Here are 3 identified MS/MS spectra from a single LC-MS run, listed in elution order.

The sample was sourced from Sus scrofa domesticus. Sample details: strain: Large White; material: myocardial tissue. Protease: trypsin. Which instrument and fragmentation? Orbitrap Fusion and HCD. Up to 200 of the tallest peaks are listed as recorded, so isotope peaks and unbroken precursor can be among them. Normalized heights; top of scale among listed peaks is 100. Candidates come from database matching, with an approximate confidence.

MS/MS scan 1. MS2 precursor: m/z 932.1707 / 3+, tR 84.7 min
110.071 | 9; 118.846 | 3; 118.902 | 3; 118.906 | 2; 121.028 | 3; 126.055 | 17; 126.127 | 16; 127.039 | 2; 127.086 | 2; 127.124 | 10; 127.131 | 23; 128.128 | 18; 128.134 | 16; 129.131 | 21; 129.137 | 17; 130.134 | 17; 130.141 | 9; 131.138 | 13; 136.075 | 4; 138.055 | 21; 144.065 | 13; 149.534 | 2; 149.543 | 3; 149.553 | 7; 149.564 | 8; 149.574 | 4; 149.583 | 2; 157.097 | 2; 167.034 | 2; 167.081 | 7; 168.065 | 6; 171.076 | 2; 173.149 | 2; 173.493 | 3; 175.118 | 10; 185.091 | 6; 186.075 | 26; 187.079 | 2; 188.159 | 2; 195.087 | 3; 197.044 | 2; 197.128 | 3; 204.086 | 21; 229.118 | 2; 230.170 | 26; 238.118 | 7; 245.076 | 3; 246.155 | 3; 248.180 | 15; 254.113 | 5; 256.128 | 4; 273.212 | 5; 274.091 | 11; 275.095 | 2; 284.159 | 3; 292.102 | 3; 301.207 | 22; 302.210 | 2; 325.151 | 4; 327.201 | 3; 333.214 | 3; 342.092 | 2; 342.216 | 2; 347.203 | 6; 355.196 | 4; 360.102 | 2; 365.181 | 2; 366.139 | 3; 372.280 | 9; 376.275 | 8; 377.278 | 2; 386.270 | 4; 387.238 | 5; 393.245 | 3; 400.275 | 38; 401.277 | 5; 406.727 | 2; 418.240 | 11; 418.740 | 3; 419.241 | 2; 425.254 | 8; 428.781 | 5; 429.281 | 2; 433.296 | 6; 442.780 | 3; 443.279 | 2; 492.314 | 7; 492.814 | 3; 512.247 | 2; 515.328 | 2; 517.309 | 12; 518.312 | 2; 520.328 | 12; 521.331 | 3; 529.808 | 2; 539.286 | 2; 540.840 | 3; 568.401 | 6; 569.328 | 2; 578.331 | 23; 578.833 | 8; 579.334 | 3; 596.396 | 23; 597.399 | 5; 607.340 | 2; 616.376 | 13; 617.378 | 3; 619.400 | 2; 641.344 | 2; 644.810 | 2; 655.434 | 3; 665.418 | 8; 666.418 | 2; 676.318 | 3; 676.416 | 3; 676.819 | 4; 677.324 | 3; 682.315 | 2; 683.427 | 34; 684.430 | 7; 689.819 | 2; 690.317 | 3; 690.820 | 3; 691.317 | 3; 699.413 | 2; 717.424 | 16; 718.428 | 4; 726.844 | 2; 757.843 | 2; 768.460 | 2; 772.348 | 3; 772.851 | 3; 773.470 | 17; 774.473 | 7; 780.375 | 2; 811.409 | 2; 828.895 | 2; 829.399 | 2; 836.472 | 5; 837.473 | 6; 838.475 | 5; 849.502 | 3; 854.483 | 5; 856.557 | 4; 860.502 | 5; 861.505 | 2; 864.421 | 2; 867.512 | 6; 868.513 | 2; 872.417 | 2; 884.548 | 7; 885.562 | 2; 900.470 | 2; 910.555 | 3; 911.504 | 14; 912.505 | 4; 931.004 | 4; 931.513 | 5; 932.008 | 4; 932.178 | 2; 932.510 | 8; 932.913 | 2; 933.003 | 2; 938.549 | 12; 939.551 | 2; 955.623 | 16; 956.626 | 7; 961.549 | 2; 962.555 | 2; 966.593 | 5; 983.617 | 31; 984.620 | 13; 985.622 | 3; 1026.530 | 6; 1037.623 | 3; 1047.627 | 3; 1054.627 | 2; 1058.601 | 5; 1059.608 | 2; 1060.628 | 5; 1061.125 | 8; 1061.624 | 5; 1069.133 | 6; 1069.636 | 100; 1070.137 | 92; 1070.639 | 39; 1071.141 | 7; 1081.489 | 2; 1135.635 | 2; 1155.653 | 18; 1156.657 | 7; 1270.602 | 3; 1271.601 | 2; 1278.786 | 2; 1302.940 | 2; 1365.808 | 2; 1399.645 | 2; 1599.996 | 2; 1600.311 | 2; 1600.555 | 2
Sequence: [TMT6plex]-RLQASVVPPTSPGVSGK[TMT6plex] with O-linked sugar of composition HexNAc1Hex1NeuAc1 (+656.228 Da); the site is not settled - probable
Peak assignments: tag reporter 126.127, tag reporter 127.124, tag reporter 127.131, tag reporter 128.128, tag reporter 128.134, tag reporter 129.131, tag reporter 129.137, tag reporter 130.134, tag reporter 130.141, tag reporter 131.138, HexNAc fragment 138.055, HexNAc fragment 144.065, internal GV 157.097, internal SP-H2O 167.081, HexNAc-2H2O 168.065, internal SP 185.091, HexNAc-H2O 186.075, HexNAc-H2O isotope 187.079, internal VP 197.128, HexNAc 204.086, whole tag 230.170, NeuAc-H2O 274.091, NeuAc-H2O isotope 275.095, NeuAc 292.102, HexHexNAc 366.139, y1 376.275, y1 isotope 377.278, b1 386.270, y6^2+ 387.238, b5^2+ 393.245, y2 433.296, b6^2+ 442.780, b6^2+ isotope 443.279, b7^2+ 492.314, b7^2+ isotope 492.814, y3 520.328, y3 isotope 521.331, b8^2+ 540.840, y10^2+ 578.331, y10^2+ isotope 578.833, y10^2+ 2nd isotope 579.334, y5 676.416, y6 773.470, y6 isotope 774.473, a6 856.557, y7 860.502, y7 isotope 861.505, b6 884.548, a7 955.623, a7 isotope 956.626, y8 961.549, y8 isotope 962.555, b7-NH3 966.593, b7 983.617, b7 isotope 984.620, b7 2nd isotope 985.622, y9 1058.601, y9 isotope 1059.608, Y0^2+ 1069.636, Y0^2+ isotope 1070.137, Y0^2+ 2nd isotope 1070.639, Y0^2+ 3rd isotope 1071.141, y10 1155.653, y10 isotope 1156.657

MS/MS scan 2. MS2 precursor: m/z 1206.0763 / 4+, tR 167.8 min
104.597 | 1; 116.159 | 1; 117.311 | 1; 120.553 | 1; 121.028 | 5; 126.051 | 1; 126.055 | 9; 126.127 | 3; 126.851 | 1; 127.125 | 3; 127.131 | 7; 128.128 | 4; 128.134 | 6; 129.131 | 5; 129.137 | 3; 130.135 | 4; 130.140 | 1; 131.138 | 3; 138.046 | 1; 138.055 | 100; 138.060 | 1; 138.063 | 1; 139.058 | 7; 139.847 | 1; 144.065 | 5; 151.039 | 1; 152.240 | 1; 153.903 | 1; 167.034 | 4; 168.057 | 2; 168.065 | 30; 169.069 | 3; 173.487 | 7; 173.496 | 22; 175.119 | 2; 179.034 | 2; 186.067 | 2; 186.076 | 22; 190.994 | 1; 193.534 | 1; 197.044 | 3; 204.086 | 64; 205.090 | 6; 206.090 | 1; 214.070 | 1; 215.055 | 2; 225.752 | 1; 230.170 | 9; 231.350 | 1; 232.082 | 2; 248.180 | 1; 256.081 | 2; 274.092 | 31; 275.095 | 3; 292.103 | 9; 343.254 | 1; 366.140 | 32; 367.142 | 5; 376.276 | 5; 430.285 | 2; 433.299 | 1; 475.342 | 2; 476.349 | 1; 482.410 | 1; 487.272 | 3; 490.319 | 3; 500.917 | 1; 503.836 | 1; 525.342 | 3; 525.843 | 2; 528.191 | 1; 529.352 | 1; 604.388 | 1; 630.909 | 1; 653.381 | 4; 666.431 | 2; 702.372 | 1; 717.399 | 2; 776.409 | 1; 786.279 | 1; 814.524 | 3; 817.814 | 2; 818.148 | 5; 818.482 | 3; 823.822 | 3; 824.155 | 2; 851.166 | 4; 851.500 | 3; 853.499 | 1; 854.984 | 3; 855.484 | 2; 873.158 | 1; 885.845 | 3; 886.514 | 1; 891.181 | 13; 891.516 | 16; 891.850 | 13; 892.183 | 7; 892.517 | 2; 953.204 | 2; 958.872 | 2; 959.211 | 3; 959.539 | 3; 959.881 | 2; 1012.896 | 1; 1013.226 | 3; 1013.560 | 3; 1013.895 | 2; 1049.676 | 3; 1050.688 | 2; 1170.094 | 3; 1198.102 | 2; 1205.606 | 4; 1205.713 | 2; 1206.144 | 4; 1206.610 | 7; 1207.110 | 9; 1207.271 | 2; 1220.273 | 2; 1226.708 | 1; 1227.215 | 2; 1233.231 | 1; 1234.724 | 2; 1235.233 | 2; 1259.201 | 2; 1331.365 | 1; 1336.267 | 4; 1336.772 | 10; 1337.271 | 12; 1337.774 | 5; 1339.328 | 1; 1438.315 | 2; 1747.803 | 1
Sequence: [TMT6plex]-LSVYK[TMT6plex]PLAGNNSLYGGK[TMT6plex], glycosylated (about 2353 Da of glycan, composition uncertain) - probable
Peak assignments: tag reporter 126.127, tag reporter 127.125, tag reporter 127.131, tag reporter 128.128, tag reporter 128.134, tag reporter 129.131, tag reporter 129.137, tag reporter 130.135, tag reporter 130.140, tag reporter 131.138, HexNAc fragment 138.055, HexNAc fragment isotope 139.058, HexNAc fragment 144.065, HexNAc-2H2O 168.065, HexNAc-2H2O isotope 169.069, HexNAc-H2O 186.076, HexNAc 204.086, HexNAc isotope 205.090, whole tag 230.170, b1 343.254, HexHexNAc 366.140, HexHexNAc isotope 367.142, y1 376.276, b2 430.285, y2 433.299, y3 490.319, b5^2+ 525.342, b5^2+ isotope 525.843, Hex2HexNAc 528.191, b3 529.352, y4 653.381, y6 853.499, Y1^3+ 891.181, Y1^3+ isotope 891.516, Y1^3+ 2nd isotope 891.850, Y1^3+ 3rd isotope 892.183, Y2^3+ 958.872, Y2^3+ isotope 959.211, Y2^3+ 2nd isotope 959.539, Y2^3+ 3rd isotope 959.881, Y3^3+ 1012.896, Y3^3+ isotope 1013.226, Y3^3+ 2nd isotope 1013.560, Y3^3+ 3rd isotope 1013.895, b5 1049.676, b5 isotope 1050.688, Y0^2+ 1234.724, Y0^2+ isotope 1235.233, Y1^2+ 1336.267, Y1^2+ isotope 1336.772, Y1^2+ 2nd isotope 1337.271, Y1^2+ 3rd isotope 1337.774

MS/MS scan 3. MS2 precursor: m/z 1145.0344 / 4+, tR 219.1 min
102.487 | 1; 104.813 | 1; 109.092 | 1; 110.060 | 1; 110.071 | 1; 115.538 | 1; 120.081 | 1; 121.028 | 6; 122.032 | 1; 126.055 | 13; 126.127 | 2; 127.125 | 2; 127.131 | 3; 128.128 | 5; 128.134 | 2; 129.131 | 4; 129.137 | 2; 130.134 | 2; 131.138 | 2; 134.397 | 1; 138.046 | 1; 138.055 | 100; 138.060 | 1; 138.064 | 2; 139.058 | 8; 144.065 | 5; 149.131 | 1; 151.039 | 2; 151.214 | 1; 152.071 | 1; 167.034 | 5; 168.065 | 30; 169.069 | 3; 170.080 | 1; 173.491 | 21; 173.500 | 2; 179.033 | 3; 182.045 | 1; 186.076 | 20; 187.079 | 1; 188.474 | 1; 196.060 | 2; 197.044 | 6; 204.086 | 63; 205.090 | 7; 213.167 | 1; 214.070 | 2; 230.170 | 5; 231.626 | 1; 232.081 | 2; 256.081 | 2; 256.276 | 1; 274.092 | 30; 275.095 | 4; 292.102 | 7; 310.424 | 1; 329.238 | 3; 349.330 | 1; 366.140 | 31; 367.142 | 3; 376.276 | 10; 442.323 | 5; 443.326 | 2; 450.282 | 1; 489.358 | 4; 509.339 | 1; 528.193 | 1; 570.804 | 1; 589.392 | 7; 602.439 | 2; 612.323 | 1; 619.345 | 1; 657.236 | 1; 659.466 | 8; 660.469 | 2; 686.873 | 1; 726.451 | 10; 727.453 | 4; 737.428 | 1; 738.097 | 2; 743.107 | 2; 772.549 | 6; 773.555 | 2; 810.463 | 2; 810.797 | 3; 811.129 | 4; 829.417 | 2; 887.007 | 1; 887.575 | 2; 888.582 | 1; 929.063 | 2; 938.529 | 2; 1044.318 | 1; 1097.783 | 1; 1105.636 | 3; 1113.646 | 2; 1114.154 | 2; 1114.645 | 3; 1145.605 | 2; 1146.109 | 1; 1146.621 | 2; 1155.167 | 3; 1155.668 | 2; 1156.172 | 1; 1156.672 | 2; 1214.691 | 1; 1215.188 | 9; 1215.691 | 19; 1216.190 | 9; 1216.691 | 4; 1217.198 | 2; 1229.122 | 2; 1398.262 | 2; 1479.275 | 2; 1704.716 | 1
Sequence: [TMT6plex]-VIFHPDNSTVDIGLIK[TMT6plex] plus an N-glycan near 2351 Da; its composition is open - probable
Peak assignments: H immonium 110.071, tag reporter 126.127, tag reporter 127.125, tag reporter 127.131, tag reporter 128.128, tag reporter 128.134, tag reporter 129.131, tag reporter 129.137, tag reporter 130.134, tag reporter 131.138, HexNAc fragment 138.055, HexNAc fragment isotope 139.058, HexNAc fragment 144.065, HexNAc-2H2O 168.065, HexNAc-2H2O isotope 169.069, HexNAc-H2O 186.076, HexNAc-H2O isotope 187.079, HexNAc 204.086, HexNAc isotope 205.090, whole tag 230.170, b1 329.238, HexHexNAc 366.140, HexHexNAc isotope 367.142, y1 376.276, b2 442.323, b2 isotope 443.326, y2 489.358, Hex2HexNAc 528.193, b3 589.392, y3 602.439, b9-NH3^2+ 612.323, y4 659.466, y4 isotope 660.469, b4 726.451, b4 isotope 727.453, y5 772.549, y5 isotope 773.555, y6 887.575, y6 isotope 888.582, b6 938.529, Y0^2+ 1113.646, Y0^2+ isotope 1114.154, Y1^2+ 1215.188, Y1^2+ isotope 1215.691, Y1^2+ 2nd isotope 1216.190, Y1^2+ 3rd isotope 1216.691